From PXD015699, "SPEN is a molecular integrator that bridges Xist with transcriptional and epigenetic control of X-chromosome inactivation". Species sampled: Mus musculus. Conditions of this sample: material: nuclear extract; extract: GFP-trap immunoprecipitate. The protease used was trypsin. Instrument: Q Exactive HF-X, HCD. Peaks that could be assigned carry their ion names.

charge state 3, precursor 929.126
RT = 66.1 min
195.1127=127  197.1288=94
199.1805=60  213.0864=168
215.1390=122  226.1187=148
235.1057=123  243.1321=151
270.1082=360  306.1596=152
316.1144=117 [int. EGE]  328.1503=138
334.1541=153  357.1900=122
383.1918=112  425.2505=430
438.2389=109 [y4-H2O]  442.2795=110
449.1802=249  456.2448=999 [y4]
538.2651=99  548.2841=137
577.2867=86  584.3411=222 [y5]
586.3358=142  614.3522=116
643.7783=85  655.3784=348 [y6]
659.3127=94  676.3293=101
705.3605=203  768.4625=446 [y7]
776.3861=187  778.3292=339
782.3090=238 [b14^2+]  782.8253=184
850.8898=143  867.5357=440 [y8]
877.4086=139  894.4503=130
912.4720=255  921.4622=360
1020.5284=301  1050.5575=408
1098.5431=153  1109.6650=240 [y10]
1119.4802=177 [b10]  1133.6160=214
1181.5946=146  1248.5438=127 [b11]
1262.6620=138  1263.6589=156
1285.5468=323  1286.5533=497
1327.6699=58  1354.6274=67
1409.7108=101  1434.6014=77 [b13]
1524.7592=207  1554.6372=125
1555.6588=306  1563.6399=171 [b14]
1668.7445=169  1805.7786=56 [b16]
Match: AMDEMNGKEIEGEEIEIVLAKPPDK
Chance of being right: 0.90
Formula: C119H197N29O43S2; Calculated monoisotopic mass: 2784.3561 Da; Taxon: Mus musculus; Residues the ladder does not order: A1-I10, G12-E13, P22-K25